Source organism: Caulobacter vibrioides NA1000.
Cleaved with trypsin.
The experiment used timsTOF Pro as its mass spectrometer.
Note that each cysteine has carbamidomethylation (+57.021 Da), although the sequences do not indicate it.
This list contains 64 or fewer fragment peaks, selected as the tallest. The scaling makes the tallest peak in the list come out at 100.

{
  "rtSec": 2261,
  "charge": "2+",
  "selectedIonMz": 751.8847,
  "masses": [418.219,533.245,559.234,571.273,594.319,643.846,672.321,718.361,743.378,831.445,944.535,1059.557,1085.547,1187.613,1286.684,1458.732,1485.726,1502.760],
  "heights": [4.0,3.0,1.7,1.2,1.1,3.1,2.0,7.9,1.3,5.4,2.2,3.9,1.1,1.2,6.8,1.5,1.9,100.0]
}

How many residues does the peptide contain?
13 amino acid residues.

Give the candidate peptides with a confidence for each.
TDVQDIIGKDWGR (firm)

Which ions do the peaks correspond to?
ion	m/z
precursor	1502.76
y6	718.36
y11	1286.68
y7	831.45
y3	418.22
y9	1059.56
y11++	643.85
y4	533.25
y8	944.54
b6	672.32
b5	559.23
precursor-NH3++	743.38
y10	1187.61
b10	1085.55
y10++	594.32

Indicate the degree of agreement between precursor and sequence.
A theoretical m/z of 751.8835 puts the error at +1.6 ppm.